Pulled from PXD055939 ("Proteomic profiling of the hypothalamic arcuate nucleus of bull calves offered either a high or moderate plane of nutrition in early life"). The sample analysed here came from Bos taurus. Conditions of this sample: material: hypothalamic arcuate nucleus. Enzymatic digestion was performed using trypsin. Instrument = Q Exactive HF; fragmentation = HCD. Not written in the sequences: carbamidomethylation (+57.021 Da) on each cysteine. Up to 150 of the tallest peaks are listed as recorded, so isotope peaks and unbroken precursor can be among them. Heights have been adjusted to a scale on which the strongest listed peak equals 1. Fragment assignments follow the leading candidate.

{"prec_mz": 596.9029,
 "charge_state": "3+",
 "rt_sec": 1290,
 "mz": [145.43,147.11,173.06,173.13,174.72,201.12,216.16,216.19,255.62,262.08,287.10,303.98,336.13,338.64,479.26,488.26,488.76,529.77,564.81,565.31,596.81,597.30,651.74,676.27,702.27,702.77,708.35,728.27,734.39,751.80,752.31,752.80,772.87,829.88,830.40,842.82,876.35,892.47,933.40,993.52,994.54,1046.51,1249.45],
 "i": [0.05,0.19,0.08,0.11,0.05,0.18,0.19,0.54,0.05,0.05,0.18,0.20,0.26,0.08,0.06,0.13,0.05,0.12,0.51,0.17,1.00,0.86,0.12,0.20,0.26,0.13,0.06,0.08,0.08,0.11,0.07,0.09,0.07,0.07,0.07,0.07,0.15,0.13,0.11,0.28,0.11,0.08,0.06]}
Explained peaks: none made
Top candidate: not identified